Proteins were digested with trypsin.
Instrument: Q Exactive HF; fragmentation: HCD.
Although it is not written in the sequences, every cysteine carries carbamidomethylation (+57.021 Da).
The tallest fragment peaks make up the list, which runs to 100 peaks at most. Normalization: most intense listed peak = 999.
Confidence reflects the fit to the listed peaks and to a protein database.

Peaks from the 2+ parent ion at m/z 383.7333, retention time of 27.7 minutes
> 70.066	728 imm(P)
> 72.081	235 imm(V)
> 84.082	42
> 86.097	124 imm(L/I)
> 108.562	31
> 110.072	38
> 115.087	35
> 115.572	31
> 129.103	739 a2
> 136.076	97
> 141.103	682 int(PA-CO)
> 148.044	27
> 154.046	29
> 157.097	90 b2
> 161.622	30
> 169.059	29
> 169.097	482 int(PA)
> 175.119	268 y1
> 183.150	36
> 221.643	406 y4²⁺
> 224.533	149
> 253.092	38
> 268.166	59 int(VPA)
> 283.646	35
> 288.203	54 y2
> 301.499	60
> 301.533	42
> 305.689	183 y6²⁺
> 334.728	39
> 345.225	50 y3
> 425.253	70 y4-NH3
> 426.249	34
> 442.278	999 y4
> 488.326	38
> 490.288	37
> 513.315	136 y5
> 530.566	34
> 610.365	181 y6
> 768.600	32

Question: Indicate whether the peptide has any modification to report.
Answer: Negative.

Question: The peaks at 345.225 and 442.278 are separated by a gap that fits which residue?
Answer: That is a gap of 97.053, so it matches proline (P) (residue mass 97.053).

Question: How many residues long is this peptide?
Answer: The peptide has 8 residues.

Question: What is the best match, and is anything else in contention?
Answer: GVPAPGLR (99%)

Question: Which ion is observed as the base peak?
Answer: The peak at m/z 442.278 is the ion y4, which here means the last 4 residues (PGLR), charge 1+.

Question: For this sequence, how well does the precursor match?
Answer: theoretical_mz=383.7321; error=+3.0 ppm.

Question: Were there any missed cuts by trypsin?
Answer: Count: 0.